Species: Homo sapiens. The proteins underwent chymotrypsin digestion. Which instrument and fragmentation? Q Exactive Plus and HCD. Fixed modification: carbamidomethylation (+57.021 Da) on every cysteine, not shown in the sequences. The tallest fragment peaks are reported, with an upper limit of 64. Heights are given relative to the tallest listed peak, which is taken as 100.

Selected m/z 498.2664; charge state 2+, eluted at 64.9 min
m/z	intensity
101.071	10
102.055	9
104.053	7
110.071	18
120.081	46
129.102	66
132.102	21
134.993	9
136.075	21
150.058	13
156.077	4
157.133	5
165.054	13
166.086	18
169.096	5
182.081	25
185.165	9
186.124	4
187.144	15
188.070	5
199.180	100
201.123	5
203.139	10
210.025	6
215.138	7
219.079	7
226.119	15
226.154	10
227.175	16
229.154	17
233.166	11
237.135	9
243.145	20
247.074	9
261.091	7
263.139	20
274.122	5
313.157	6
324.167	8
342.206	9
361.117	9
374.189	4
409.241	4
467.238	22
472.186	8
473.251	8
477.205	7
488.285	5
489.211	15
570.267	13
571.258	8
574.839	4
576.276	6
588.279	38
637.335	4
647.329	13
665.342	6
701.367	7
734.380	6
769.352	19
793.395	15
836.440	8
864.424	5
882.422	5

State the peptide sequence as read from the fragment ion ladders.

The precursor, m/z 498.2664 with charge state 2+, has neutral mass 994.518 Da.

y series, read from the C-terminus, starting from water plus a proton (19.018):
y1 182.081: +163.063 = Y
y3 409.241: +227.160 = a gap that may be K + V (this step gives no order)
y ion 769.352: +360.111 = a gap, left open
y ion 882.422: +113.070 = L/I
Remaining mass between the last y ion and MH+: 113.10 = L/I

b series, reading in from the N-terminus, initial value a proton (1.007):
b2 227.175: +226.168 = a gap consistent with L/I + L/I
b3 342.206: +115.031 = D
b4 473.251: +131.045 = M

Joining the ladders at b 473.251 and y 409.241: 114.04 = N

Combined: LLDMN[227.160 Da]Y. These steps give only the mass of each gap. Any L could be I.

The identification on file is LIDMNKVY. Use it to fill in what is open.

The gap of 227.160 is KV, calculated 227.163.
Whole peptide: calculated 994.516 Da, measured 994.518.

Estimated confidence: near certain, 99%
Identified fragments: 104.053 (Imm-M), 136.075 (Imm-Y), 182.081 (y1+), 199.180 (a2+), 227.175 (b2+), 263.139 (y2-H2O+), 342.206 (b3+), 361.117 (int(DMN)), 409.241 (y3+), 473.251 (b4+), 489.211 (int(DMNK)), 570.267 (b5-NH3+), 769.352 (y6+), 864.424 (y7-H2O+), 882.422 (y7+)